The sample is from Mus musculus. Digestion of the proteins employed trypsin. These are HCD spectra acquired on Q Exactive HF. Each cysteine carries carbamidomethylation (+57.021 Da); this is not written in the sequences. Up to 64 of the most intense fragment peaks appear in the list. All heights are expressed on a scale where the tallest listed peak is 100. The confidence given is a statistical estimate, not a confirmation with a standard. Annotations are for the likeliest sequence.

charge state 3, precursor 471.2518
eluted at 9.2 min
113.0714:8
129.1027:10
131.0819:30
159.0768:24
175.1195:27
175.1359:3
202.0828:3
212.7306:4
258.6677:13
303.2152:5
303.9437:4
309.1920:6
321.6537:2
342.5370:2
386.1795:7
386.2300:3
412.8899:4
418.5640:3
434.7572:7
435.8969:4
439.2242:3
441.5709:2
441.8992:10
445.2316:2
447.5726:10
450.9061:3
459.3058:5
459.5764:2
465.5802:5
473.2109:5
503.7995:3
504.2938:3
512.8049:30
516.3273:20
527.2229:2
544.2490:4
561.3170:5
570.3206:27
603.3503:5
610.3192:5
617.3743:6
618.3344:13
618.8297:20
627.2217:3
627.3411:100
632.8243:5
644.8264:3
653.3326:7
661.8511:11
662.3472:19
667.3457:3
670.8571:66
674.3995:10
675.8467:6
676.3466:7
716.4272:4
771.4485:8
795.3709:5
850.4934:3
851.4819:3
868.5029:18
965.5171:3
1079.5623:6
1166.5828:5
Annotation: 175.1195 [y1 +R] | 303.2152 [y2 +K] | 459.3058 [y4 +GV] | 516.3273 [y5 +G] | 258.6677 [y5++] | 617.3743 [y6 +T] | 309.1920 [y6++] | 674.3995 [y7 +G] | 771.4485 [y8 +P] | 386.2300 [y8++] | 868.5029 [y9 +P] | 434.7572 [y9++] | 512.8049 [y10++ +R] | 570.3206 [y11++ +D] | 627.3411 [y12++ +N] | 418.5640 [y12+++] | 670.8571 [y13++ +S] | 447.5726 [y13+++] | 159.0768 [b2 +AS] | 544.2490 [b5 +NDR] | 795.3709 [b8 +PPG] | 850.4934 [y9-H2O] | 851.4819 [y9-NH3] | 503.7995 [y10-H2O++] | 504.2938 [y10-NH3++] | 561.3170 [y11-H2O++] | 618.3344 [y12-H2O++] | 618.8297 [y12-NH3++] | 661.8511 [y13-H2O++] | 662.3472 [y13-NH3++] | 527.2229 [b5-NH3] | 610.3192 [b13-H2O++] | 131.0819 [a2] | 465.5802 [p-NH3+++] | 202.0828 [int. SN] | 386.1795 [int. NDR] | 473.2109 [int. SNDR]
Putative IDs:
1. ASNDRPPGTGGVKR (99%)
Modified residues: none; Formula: C57H98N22O20; Theoretical neutral mass: 1410.7328 Da; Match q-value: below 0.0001; Species: Mus musculus; Precursor neutral mass: 1410.734 Da; Residues the ladder does not order: G11-V12